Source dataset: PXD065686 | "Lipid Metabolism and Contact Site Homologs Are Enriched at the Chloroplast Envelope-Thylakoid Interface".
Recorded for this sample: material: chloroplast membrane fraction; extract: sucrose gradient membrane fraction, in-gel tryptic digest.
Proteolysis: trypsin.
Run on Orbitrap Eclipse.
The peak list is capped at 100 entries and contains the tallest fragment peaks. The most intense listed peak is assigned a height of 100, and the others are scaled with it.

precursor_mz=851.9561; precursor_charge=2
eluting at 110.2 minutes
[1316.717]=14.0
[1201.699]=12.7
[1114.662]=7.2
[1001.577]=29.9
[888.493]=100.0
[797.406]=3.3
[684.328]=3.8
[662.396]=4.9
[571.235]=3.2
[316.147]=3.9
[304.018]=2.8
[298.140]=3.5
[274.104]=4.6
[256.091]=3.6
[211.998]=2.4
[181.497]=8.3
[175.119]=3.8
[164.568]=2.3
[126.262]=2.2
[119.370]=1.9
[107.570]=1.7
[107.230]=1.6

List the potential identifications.
#1 GESLDSLLPEAFAVVR (prob. 99%)

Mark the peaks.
[(175.119, "y1"), (662.396, "y6"), (888.493, "y8"), (1001.577, "y9"), (1114.662, "y10"), (1201.699, "y11"), (1316.717, "y12"), (274.104, "b3"), (256.091, "b3-H2O"), (571.235, "b6-H2O"), (797.406, "b8-H2O"), (298.140, "internal-PEA")]

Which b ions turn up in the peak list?
b3.

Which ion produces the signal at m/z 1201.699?
Peak m/z 1201.699 -> y11: the last 11 residues (SLLPEAFAVVR), charge 1+.

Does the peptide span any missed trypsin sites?
No site was missed.

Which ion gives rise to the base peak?
The annotation at m/z 888.493 is y8, which stands for the last 8 residues (PEAFAVVR), charge 1+.